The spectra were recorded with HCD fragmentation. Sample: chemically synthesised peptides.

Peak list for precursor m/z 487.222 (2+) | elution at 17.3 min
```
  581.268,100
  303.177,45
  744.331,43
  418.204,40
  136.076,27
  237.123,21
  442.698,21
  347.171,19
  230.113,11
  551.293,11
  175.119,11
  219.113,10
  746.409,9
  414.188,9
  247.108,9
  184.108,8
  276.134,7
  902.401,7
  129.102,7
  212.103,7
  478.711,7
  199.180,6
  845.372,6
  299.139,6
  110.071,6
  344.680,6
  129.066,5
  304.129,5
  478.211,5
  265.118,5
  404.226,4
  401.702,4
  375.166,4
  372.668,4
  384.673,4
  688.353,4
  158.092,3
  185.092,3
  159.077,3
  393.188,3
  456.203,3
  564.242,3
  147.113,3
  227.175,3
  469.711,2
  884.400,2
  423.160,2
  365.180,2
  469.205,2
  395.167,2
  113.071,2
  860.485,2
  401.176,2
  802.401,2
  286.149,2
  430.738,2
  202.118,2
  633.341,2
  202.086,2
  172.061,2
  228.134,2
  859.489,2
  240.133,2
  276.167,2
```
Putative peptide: AGTYYDGAR (confidence 99%)
Modifications: none | Molecular formula: C42H60N12O15 | Monoisotopic mass: 972.4301 Da | Explained intensity: 70% | Bond coverage: 7 of 8 | Precursor neutral mass: 972.429 Da | Order taken from the database: G7-A8
Identified fragments: 175.119 [y1+], 303.177 [y3+], 418.204 [y4+], 581.268 [y5+], 744.331 [y6+], 372.668 [y6++], 845.372 [y7+], 902.401 [y8+], 129.066 [b2+], 230.113 [b3+], 158.092 [y1-NH3+], 286.149 [y3-NH3+], 401.176 [y4-NH3+], 564.242 [y5-NH3+], 414.188 [y7-H2O++], 442.698 [y8-H2O++], 212.103 [b3-H2O+], 375.166 [b4-H2O+], 202.118 [a3+], 478.711 [precursor-NH3++], 159.077 [int(GT)], 237.123 [int(TY-CO)], 247.108 [int(TY-H2O)], 265.118 [int(TY)], 136.076 [imm Y]